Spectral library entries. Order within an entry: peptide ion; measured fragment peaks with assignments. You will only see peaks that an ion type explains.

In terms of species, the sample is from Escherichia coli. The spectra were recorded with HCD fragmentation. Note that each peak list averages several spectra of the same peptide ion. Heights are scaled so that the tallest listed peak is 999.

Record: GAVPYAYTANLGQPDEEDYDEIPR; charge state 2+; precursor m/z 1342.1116
pic 228.135 / 48 <b3>; pic 233.129 / 130 <internal PY-CO>; pic 261.125 / 160 <internal PY>; pic 272.173 / 333 <y2>; pic 332.161 / 290 <internal PYA>;
pic 385.258 / 88 <y3>; pic 495.225 / 114 <internal PYAY>; pic 514.302 / 195 <y4>; pic 531.293 / 54 <a6>; pic 559.289 / 89 <b6>;
pic 596.276 / 66 <internal PYAYT>; pic 629.326 / 53 <y5>; pic 722.355 / 69 <b7>; pic 792.392 / 215 <y6>; pic 876.428 / 58 <b9-H2O>;
pic 877.419 / 61 <b9-H2O iso1>; pic 894.439 / 144 <b9>; pic 907.422 / 92 <y7>; pic 1036.461 / 63 <y8>; pic 1121.564 / 69 <b11>;
pic 1165.506 / 158 <y9>; pic 1377.586 / 999 <y11>; pic 1488.621 / 93 <y12-NH3>; pic 1562.664 / 606 <y13>; pic 1675.753 / 160 <y14>;
pic 1789.803 / 192 <y15>; pic 1860.837 / 163 <y16>; pic 1961.887 / 174 <y17>; pic 2124.943 / 120 <y18>
Confidence: 0.99